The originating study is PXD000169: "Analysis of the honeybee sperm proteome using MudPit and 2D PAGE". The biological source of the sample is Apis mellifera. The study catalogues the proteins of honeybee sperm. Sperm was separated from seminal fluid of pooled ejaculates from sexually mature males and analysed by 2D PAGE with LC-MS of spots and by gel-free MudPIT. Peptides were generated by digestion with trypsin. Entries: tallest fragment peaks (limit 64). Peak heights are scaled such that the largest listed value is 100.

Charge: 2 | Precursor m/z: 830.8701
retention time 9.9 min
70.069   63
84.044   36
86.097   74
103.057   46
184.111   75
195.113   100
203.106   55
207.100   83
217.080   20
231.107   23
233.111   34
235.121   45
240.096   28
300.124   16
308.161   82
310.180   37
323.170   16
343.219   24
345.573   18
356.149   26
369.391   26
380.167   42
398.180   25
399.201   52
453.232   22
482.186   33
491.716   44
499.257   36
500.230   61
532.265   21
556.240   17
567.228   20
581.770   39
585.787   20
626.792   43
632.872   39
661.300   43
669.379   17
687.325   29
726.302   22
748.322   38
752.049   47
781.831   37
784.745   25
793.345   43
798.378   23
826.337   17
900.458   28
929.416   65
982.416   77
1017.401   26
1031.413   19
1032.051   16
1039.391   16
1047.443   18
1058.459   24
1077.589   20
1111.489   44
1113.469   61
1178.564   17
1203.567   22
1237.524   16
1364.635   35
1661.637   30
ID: HPYTPEEQELTETS
Confidence: likely, 80%
Observed mass: 1659.726 Da
Peak assignments: y2 207.100; b2 235.121; b3 398.180; b8 982.416; b8^2+ 491.716; b9 1111.489; b9^2+ 556.240; y5-18 532.265; y6-18 661.300; y9-18 1047.443; b3-18 380.167; PEE internal 356.149; EQEL internal 500.230; immonium E-18 84.044; immonium L/I 86.097